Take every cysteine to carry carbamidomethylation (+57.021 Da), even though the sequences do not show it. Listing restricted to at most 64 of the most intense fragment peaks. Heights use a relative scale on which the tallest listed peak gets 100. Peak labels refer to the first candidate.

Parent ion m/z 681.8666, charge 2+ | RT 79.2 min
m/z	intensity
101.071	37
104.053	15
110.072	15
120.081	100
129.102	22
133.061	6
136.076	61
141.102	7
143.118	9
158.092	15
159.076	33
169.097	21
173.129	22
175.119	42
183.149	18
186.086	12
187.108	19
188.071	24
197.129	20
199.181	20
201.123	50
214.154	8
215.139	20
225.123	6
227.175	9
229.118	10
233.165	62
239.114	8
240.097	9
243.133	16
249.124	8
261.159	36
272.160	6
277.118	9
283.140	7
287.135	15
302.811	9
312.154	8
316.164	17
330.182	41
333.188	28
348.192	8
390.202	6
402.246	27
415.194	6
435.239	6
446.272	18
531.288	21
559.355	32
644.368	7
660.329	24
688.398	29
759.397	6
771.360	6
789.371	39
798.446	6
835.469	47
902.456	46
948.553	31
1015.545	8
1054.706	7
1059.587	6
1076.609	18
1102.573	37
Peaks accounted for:
- imm(F), 120.081
- a2, 233.165
- y8, 902.456
- y1, 175.119
- b3-H2O, 330.182
- y7, 789.371
- y10, 1102.573
- b2, 261.159
- y4, 402.246
- y6, 660.329
- y5, 531.288
- y1-NH3, 158.092
- b3, 348.192
- y9, 1015.545
- y7-H2O, 771.360
Best match: LFSIIEEEGGLR - confident
Modifications: none; Elemental formula: C61H99N15O20; Theoretical neutral mass: 1361.7191 Da; Error: -0.3 ppm; Explained intensity: 38%; Protein: Intracellular protein transport protein USO1 (USO1, P25386); Species: Saccharomyces cerevisiae; Order taken from the database: L1-F2, G9-L11

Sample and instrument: Biological source: Saccharomyces cerevisiae. Experimental condition: medium: YPD. Peptides were produced with trypsin as the protease. Instrument: Q Exactive HF.